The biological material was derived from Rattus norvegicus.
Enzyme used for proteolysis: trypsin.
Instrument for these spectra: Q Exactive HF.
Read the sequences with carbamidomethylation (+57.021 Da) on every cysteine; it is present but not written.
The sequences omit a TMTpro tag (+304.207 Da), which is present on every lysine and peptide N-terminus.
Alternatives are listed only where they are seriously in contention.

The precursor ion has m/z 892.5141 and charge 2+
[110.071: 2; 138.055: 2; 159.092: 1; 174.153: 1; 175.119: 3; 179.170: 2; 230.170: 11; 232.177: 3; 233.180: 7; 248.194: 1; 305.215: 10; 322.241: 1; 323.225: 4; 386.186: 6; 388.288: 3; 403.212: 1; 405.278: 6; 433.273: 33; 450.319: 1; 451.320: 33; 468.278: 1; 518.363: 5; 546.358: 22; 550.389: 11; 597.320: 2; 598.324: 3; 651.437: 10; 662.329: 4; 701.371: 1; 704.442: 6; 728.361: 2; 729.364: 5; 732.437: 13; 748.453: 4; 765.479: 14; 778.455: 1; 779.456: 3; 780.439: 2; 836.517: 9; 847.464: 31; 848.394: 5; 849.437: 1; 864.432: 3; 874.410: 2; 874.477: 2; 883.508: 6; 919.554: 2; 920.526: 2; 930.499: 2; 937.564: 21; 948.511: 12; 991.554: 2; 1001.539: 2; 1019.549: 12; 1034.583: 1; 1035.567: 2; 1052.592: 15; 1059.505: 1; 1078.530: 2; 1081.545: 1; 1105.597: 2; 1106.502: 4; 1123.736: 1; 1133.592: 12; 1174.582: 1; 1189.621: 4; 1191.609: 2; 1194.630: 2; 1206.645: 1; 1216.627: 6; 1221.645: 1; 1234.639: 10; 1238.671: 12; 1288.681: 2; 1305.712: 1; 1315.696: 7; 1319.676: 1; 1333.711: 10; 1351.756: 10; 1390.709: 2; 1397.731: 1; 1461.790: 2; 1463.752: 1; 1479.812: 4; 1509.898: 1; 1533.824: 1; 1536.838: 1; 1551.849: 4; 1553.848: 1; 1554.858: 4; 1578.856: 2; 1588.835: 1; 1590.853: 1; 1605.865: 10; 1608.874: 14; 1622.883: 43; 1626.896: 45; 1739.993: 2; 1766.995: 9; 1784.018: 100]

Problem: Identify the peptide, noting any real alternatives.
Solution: QLWDTANTVK - 99%

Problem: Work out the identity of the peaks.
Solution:
imm. W 159.092
cleaved tag 305.215
a1 405.278
b1 433.273
y1 451.320
a2 518.363
b2 546.358
y2 550.389
y3 651.437
a3 704.442
b3 732.437
y4-NH3 748.453
y4 765.479
y5 836.517
b4 847.464
parent-H2O(2+) 883.508
y6-H2O 919.554
b5-H2O 930.499
y6 937.564
b5 948.511
a6 991.554
b6-H2O 1001.539
b6 1019.549
y7-H2O 1034.583
y7-NH3 1035.567
y7 1052.592
a7 1105.597
b7 1133.592
a8 1206.645
b8-H2O 1216.627
y8-NH3 1221.645
b8 1234.639
y8 1238.671
a9 1305.712
b9-H2O 1315.696
b9 1333.711
y9 1351.756
parent 1784.018

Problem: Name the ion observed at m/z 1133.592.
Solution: The peak at m/z 1133.592 is the ion b7, which here means the first 7 residues (QLWDTAN), charge 1+.